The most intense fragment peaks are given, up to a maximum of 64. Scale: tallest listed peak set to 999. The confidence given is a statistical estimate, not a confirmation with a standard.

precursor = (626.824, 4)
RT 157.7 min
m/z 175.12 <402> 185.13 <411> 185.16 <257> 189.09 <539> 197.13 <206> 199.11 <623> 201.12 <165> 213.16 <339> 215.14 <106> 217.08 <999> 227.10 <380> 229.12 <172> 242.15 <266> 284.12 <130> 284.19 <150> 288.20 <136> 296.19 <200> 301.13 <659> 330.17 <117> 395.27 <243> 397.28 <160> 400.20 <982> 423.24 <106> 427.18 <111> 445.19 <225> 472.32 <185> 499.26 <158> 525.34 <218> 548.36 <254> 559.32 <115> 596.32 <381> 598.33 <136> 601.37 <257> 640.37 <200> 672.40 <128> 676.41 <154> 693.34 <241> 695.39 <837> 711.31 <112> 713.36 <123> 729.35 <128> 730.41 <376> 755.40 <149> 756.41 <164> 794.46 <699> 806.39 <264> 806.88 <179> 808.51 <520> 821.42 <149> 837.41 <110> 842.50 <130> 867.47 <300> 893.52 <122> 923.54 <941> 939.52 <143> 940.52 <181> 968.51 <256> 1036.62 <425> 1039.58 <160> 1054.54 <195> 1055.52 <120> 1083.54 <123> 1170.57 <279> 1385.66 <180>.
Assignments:
  175.12 y1 +R
  288.20 y2 +L
  472.32 y4 +AI
  601.37 y5 +Q(deam)
  730.41 y6 +E
  867.47 y7 +H
  968.51 y8 +T
  1083.54 y9 +D
  1170.57 y10 +S
  1385.66 y13 +GSA
  693.34 y13++
  806.39 y15++ +PE
  301.13 b2 +YH
  400.20 b3 +V
  596.32 b5 +PV
  695.39 b6 +V
  794.46 b7 +V
  893.52 b8 +V
  284.12 int(PEG)
  296.19 int(VPV)
  395.27 int(VPVV)
  397.28 int(VVVV)
Likeliest peptide: YHVPVVVVPEGSASDTHEQ(deam)AILR
ID confidence: near certain
Also possible: none
Mods: deamidation on Q19 | Molecular formula: C111H174N30O36 | Calculated monoisotopic mass: 2503.2707 Da | Share of listed intensity explained: 41% | Bonds covered: 16 of 22 | Protein match: Dolichyl-diphosphooligosaccharide--protein glycosyltransferase subunit 2 (RPN2, P04844) | Species: Homo sapiens | Measured neutral mass: 2503.267 Da

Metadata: The sample was taken from Homo sapiens. Conditions of this sample: material: eutopic endometrial stromal cells; clinical group: control (no endometriosis); method: SILAC spike-in standard, Q Exactive LC-MS/MS. Digestion: trypsin. MS/MS fragmentation: HCD.